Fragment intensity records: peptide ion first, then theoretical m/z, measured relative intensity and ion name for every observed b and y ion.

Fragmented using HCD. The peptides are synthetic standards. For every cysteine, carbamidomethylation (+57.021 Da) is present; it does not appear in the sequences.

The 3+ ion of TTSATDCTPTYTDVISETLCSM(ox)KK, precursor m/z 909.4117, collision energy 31
147.113;18% y1
203.103;51% b2
509.275;26% y4
550.260;16% y9^2
577.246;17% b6
669.306;28% y5
782.390;28% y6
845.905;12% y14^2
883.438;37% y7
944.955;100% y16^2
995.479;34% y17^2
1012.480;23% y8
1075.494;21% y18^2
1099.512;95% y9
1212.596;46% y10
1219.050;13% y21^2
1311.665;21% y11
1426.692;26% y12
1527.739;16% y13
1690.803;12% y14

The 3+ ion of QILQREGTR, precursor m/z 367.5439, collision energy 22
175.119;6% y1
242.150;5% b2
309.670;30% y5^2
333.188;5% y3
373.699;56% y6^2
430.241;100% y7^2
462.231;6% y4
486.783;10% y8^2

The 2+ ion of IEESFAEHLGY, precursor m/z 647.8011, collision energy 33
182.081;100% y1
239.103;4% y2
243.134;62% b2
352.187;3% y3
372.177;7% b3
489.246;32% y4
618.288;12% y5
689.325;20% y6
836.394;14% y7
923.426;22% y8
943.416;11% b8
1052.468;28% y9
1181.511;14% y10

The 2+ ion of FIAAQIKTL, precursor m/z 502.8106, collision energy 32
132.102;28% y1
261.160;79% b2
332.197;23% b3
337.216;2% y6^2
361.245;70% y3
403.234;5% b4
474.329;26% y4
531.293;7% b5
602.387;14% y5
673.424;26% y6
744.461;100% y7
857.545;8% y8
873.519;3% b8

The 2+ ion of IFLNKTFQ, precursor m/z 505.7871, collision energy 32
147.076;30% y1
261.160;70% b2
294.145;12% y2
374.244;3% b3
395.193;6% y3
523.287;33% y4
637.330;57% y5
717.429;2% b6
750.414;100% y6
897.483;40% y7

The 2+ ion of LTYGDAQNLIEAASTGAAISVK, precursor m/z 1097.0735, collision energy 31
215.139;9% b2
333.213;31% y3
446.297;20% y4
517.334;22% y5
550.251;10% b5
645.393;19% y7
746.441;13% y8
833.473;34% y9
863.389;20% b8
904.510;36% y10
975.547;60% y11
976.473;22% b9
1104.589;100% y12
1217.674;75% y13
1330.758;31% y14
1444.801;38% y15
1572.859;16% y16
1643.896;13% y17

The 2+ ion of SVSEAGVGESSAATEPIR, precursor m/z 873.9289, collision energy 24
175.119;4% y1
187.108;7% b2
274.140;4% b3
385.256;27% y3
403.182;6% b4
474.219;9% b5
514.298;11% y4
531.241;10% b6
615.346;12% y5
630.309;14% b7
637.323;3% y13^2
672.841;8% y14^2
686.383;13% y6
687.331;3% b8
737.363;4% y15^2
757.420;9% y7
780.879;14% y16^2
816.373;5% b9
844.452;12% y8
903.405;2% b10
931.484;25% y9
1060.527;13% y10
1117.548;100% y11
1132.512;2% b13
1216.617;13% y12
1233.559;1% b14
1273.638;37% y13
1344.675;12% y14
1362.602;3% b15
1473.718;1% y15
1560.750;3% y16